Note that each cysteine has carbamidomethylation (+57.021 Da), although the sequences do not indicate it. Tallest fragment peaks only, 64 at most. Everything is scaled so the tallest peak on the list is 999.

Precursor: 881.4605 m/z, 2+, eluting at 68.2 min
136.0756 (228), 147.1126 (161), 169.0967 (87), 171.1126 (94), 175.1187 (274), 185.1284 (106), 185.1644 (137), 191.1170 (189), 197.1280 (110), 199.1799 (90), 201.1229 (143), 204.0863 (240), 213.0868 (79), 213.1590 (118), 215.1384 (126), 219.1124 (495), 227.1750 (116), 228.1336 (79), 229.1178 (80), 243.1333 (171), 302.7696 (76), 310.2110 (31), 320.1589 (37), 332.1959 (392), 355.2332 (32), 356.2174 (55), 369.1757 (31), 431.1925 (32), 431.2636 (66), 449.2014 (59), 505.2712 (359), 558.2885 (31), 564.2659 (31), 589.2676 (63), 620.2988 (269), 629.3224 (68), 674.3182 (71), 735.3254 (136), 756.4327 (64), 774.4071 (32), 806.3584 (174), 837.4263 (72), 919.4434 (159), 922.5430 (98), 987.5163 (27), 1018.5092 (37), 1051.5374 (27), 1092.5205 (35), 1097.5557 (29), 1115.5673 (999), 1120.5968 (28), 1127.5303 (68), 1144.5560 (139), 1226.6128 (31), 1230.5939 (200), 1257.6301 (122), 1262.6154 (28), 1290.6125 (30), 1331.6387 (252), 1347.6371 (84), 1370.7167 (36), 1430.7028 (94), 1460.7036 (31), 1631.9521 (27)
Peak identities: 1115.5673 -> y11, 219.1124 -> b2, 332.1959 -> b3, 505.2712 -> y5, 175.1187 -> y1, 620.2988 -> y6, 1331.6387 -> y13, 1230.5939 -> y12, 191.1170 -> a2, 806.3584 -> y8, 919.4434 -> y9, 201.1229 -> internal VT, 185.1644 -> internal IV-CO, 735.3254 -> y7, 1257.6301 -> b12, 213.1590 -> internal IV, 197.1280 -> internal PV, 185.1284 -> internal LA, 1430.7028 -> y14, 213.0868 -> internal DP, 837.4263 -> y16-NH3^2, 629.3224 -> b6-H2O, 431.2636 -> b4, 1018.5092 -> y10, 558.2885 -> y11^2, 310.2110 -> internal PVL, 1097.5557 -> y11-H2O
Sequence: AFIVTDPVLADN(+0.98)GTATR
Assignment confidence: 0.98
Mods: deamidation on N12 | Calculated mass: 1760.8945 Da | Precursor mass error: +6.8 ppm | Bonds covered: 12 of 16 | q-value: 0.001 | Observed mass: 1760.906 Da

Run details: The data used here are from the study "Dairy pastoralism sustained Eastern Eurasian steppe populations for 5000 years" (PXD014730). Sample details: organism: Homo sapiens (ancient); material: dental calculus; extract: demineralized, SP3 protein extraction. Protein digestion was performed with trypsin. The peptides were measured on Q Exactive.